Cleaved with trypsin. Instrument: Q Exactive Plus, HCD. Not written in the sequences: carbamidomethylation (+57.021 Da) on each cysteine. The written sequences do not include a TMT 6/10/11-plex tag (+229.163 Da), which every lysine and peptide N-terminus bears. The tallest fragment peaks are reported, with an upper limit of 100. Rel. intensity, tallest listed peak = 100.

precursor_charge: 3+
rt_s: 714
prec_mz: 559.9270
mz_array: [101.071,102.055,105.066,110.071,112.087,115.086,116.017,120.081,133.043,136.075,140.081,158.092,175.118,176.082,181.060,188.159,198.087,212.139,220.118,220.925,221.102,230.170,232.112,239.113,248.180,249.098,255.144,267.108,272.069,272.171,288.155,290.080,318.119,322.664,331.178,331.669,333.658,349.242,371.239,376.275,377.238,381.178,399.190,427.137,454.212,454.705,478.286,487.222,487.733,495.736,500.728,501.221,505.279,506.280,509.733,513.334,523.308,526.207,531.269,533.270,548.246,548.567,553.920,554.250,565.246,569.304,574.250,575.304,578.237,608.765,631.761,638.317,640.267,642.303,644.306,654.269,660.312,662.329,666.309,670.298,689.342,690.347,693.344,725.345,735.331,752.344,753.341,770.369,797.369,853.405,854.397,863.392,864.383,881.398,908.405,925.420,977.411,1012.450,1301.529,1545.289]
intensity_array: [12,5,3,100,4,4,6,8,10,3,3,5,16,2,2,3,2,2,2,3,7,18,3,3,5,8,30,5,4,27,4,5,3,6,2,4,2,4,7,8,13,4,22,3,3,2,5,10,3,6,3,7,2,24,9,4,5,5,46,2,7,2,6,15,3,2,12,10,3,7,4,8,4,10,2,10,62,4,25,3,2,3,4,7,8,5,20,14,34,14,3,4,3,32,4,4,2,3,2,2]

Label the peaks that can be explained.
immonium Q: 101.071
immonium E: 102.055
immonium H: 110.071
immonium R-NH3: 112.087
immonium F: 120.081
immonium C(cam): 133.043
y1-NH3: 158.092
y1: 175.118
whole tag: 230.170
int(HE-CO): 239.113
int(HE-H2O): 249.098
y2-NH3: 255.144
int(HE): 267.108
int(EC-H2O): 272.069
y2: 272.171
int(EC): 290.080
a1: 349.242
y3: 371.239
b1: 377.238
y6++: 399.190
int(HEC): 427.137
y7-H2O++: 454.212
y7-NH3++: 454.705
a2: 478.286
b6-H2O++: 500.728
b6-NH3++: 501.221
b2: 506.280
b6++: 509.733
int(HECV): 526.207
y4: 531.269
precursor-H2O+++: 553.920
precursor-NH3+++: 554.250
b7-H2O++: 565.246
b7++: 574.250
y9-NH3++: 578.237
a3: 638.317
y5-H2O: 642.303
b8++: 654.269
y5: 660.312
b3: 666.309
a4: 725.345
b4-H2O: 735.331
b4: 753.341
y6: 797.369
a5: 853.405
b5-H2O: 863.392
b5: 881.398
y7-NH3: 908.405
y7: 925.420
y8: 1012.450
y10: 1301.529

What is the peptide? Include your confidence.
FECSQHECVPR
Confidence: 99%

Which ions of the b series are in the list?
b1, b2, b3, b4, b5, b6, b7 and b8.

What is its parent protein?
Reversion-inducing cysteine-rich protein with Kazal motifs (RECK, A0A1D5PUP4), residues 696 to 706.

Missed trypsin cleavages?
There are none.